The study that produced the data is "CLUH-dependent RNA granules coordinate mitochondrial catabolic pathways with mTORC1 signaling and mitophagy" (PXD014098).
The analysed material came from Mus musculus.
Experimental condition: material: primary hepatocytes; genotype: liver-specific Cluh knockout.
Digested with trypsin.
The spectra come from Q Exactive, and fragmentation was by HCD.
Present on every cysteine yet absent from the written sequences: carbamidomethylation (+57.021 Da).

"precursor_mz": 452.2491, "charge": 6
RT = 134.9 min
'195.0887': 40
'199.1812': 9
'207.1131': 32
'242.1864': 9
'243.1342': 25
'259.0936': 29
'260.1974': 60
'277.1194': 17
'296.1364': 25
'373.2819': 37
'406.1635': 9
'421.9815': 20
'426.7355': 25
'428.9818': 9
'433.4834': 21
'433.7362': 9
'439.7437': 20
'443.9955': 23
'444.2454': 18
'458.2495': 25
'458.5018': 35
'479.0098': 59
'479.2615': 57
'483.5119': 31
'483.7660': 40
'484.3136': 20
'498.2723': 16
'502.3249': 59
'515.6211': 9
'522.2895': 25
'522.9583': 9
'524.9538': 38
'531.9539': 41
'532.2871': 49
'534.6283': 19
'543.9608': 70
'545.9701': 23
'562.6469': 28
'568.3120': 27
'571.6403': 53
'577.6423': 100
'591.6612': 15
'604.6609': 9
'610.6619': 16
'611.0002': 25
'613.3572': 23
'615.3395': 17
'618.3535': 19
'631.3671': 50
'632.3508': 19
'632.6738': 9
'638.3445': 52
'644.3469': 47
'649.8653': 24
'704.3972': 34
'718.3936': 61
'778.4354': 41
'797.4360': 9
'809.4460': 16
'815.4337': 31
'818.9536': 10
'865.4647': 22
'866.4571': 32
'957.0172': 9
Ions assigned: y2 (260.1974), y3 (373.2819), y4 (502.3249), y5 (631.3671), y6 (778.4354), y7 (865.4647), b3 (296.1364), b14++ (797.4360), b14+++ (531.9539), b15+++ (577.6423), b16+++ (615.3395), b17+++ (644.3469), y2-H2O (242.1864), y4-H2O (484.3136), y5-H2O (613.3572), b17-H2O++ (957.0172), int. FEE (406.1635), b14+++ 13C (532.2871)
Peptide call: TGHAEVVRVVYRPEHISFEELLK
Certainty: probable
Could also be: none close
PTMs: none
Calculated mass: 2707.4446 Da
Mass error: +2.3 ppm
Protein's organism: Mus musculus
Residues the ladder does not order: T1-H3, A4-E14, L22-K23